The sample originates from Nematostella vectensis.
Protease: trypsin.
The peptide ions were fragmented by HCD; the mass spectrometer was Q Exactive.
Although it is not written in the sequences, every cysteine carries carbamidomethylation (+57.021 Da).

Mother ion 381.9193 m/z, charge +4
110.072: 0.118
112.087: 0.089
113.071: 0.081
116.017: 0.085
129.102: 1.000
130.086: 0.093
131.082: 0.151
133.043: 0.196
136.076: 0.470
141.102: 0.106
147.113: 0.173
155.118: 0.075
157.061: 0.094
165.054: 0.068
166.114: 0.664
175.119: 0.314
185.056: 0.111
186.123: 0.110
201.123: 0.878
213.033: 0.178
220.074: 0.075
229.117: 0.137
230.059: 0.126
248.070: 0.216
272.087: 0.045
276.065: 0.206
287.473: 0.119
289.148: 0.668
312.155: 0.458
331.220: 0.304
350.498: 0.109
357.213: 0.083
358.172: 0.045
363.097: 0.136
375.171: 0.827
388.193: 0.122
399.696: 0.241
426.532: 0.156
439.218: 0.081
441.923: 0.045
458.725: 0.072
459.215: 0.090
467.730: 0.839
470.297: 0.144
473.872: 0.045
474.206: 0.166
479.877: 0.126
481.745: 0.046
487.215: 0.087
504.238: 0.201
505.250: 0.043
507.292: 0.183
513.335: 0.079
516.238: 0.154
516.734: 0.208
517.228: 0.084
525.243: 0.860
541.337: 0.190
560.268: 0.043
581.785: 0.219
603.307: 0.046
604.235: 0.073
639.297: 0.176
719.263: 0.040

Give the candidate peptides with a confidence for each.
SCDLDGKGDMDRR - 99%

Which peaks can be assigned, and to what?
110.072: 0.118 unassigned
112.087: 0.089 R-NH3 immonium
113.071: 0.081 unassigned
116.017: 0.085 unassigned
129.102: 1.000 unassigned
130.086: 0.093 unassigned
131.082: 0.151 unassigned
133.043: 0.196 C(cam) immonium
136.076: 0.470 unassigned
141.102: 0.106 unassigned
147.113: 0.173 unassigned
155.118: 0.075 unassigned
157.061: 0.094 unassigned
165.054: 0.068 unassigned
166.114: 0.664 y_2²⁺
175.119: 0.314 y_1
185.056: 0.111 unassigned
186.123: 0.110 internal GK
201.123: 0.878 internal DL-CO
213.033: 0.178 unassigned
220.074: 0.075 a_2
229.117: 0.137 internal DL
230.059: 0.126 b_2-H2O
248.070: 0.216 b_2
272.087: 0.045 unassigned
276.065: 0.206 internal CD
287.473: 0.119 unassigned
289.148: 0.668 y_4²⁺
312.155: 0.458 y_8³⁺
331.220: 0.304 y_2
350.498: 0.109 y_9³⁺
357.213: 0.083 unassigned
358.172: 0.045 internal DGKG
363.097: 0.136 b_3
375.171: 0.827 y_6²⁺
388.193: 0.122 y_10³⁺
399.696: 0.241 unassigned
426.532: 0.156 y_11³⁺
439.218: 0.081 y_7²⁺
441.923: 0.045 unassigned
458.725: 0.072 y_8-H2O²⁺
459.215: 0.090 y_8-NH3²⁺
467.730: 0.839 y_8²⁺
470.297: 0.144 unassigned
473.872: 0.045 unassigned
474.206: 0.166 unassigned
479.877: 0.126 y_12³⁺
481.745: 0.046 unassigned
487.215: 0.087 unassigned
504.238: 0.201 unassigned
505.250: 0.043 unassigned
507.292: 0.183 unassigned
513.335: 0.079 unassigned
516.238: 0.154 y_9-H2O²⁺
516.734: 0.208 y_9-NH3²⁺
517.228: 0.084 unassigned
525.243: 0.860 y_9²⁺
541.337: 0.190 unassigned
560.268: 0.043 unassigned
581.785: 0.219 y_10²⁺
603.307: 0.046 unassigned
604.235: 0.073 unassigned
639.297: 0.176 y_11²⁺
719.263: 0.040 unassigned

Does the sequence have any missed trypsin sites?
2 found, after K7 and R12.